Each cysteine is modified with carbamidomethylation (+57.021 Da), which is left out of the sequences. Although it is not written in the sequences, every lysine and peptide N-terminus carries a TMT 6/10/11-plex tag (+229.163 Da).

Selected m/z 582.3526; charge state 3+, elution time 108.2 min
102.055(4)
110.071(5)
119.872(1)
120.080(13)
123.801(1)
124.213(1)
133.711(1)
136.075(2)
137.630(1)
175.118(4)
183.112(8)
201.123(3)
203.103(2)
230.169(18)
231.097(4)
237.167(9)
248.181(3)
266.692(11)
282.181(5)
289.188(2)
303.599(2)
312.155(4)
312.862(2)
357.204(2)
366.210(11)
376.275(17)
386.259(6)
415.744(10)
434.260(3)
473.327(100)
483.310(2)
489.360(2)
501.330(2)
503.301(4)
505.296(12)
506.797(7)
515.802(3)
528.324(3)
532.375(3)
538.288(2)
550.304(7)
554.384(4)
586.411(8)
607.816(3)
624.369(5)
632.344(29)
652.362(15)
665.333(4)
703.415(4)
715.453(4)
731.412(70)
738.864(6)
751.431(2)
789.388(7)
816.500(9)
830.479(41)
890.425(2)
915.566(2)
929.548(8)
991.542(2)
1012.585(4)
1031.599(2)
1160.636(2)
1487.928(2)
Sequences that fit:
#1 TTAEVVVTEIPK [99%]
Modified residues: only the fixed ones | Elemental formula: C73[13C]8H139N15[15N]2O24 | Calculated mass: 1744.0388 Da | Precursor error: -1.6 ppm
Identified fragments:
y2: 473.327
b5: 731.412
b6: 830.479
b4: 632.344
whole tag: 230.169
y1: 376.275
y5: 816.500
y2^2: 237.167
b7: 929.548
y3: 586.411
int VT-H2O: 183.112
b8-H2O: 1012.585
int TE: 231.097
a5: 703.415
y4: 715.453
b3: 503.301
immonium E: 102.055
int VT: 201.123
y6: 915.566
int TE-CO: 203.103

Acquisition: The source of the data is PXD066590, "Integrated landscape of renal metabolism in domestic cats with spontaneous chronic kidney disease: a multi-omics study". The sample was sourced from Felis catus. Experimental condition: material: kidney cortex. The protease here was trypsin. The mass spectrometer was Orbitrap Fusion Lumos.